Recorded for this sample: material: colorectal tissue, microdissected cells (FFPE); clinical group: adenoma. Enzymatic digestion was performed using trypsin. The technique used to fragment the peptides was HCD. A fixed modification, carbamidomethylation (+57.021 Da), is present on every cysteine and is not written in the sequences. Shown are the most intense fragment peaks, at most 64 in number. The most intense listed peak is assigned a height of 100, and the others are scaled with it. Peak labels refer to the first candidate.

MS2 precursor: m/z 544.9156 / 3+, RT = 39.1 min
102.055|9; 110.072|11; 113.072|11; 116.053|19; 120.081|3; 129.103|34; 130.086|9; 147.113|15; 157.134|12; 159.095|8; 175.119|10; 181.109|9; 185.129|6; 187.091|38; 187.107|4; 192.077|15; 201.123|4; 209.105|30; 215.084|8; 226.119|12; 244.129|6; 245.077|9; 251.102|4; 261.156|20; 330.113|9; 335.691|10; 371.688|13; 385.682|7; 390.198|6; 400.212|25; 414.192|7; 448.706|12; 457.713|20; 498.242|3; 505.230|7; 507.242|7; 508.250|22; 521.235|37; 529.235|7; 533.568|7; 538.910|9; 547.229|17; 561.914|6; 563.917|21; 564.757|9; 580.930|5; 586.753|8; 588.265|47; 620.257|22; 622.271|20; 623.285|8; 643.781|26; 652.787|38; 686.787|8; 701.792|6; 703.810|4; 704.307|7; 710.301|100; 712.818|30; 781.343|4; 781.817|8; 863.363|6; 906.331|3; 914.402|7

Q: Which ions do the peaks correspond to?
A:
187.091 → y3-NH3++
521.235 → y13+++
129.103 → y1-H2O+
712.818 → y12++
209.105 → b2+
620.257 → y5+
457.713 → b8++
261.156 → y2+
622.271 → b11++
147.113 → y1+
448.706 → b8-H2O++
110.072 → imm. H
102.055 → imm. E
181.109 → a2+
130.086 → y1-NH3+
538.910 → p-H2O+++
564.757 → b10++
686.787 → b12++
623.285 → b5+
507.242 → b9++
414.192 → b7++
505.230 → y4+
385.682 → b6++
704.307 → y12-NH3++
914.402 → b8+
390.198 → y3+
863.363 → y8+
244.129 → y2-NH3+
781.343 → y13++
703.810 → y12-H2O++
120.081 → imm. F
498.242 → b9-H2O++

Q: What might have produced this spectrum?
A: AHEREFGSVDDENK
Est. probability: 0.99
Next best: none